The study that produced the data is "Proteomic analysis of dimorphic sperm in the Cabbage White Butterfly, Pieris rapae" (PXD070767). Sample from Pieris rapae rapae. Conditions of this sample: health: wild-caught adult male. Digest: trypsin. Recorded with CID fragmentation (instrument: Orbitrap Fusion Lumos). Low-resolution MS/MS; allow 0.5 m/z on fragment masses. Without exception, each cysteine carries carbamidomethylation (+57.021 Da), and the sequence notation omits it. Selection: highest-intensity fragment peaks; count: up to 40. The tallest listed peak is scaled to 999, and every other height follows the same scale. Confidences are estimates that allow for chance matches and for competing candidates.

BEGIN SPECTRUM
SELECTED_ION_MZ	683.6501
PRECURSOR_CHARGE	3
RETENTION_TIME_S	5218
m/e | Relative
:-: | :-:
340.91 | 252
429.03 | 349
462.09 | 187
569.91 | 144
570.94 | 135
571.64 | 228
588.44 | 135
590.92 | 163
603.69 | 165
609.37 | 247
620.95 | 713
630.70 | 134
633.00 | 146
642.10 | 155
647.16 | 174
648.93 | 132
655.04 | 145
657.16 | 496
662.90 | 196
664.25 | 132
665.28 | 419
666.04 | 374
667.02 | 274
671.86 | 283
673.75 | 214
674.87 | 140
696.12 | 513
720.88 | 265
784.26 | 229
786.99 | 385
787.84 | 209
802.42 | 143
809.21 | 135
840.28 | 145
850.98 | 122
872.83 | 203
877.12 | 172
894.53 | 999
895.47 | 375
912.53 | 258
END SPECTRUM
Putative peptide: VFNDCTQLYVISFRDGD (prob. 90%)
Modified residues: only the fixed ones
Elemental formula: C90H133N23O30S
Error: -1.2 ppm
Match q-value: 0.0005
Protein: Uncharacterized protein (PMACD_LOCUS6045, A0A821RHB0)
Position in protein: 137-153
Stretches of unproven order: V1-T6, Q7-V10, D15-D17
Peak assignments: b10^2 at 620.95 | y6 at 696.12 | y11^2 at 657.16 | b12^2 at 720.88 | y5 at 609.37 | b14^2 at 872.83 | y4 at 462.09 | y7 at 809.21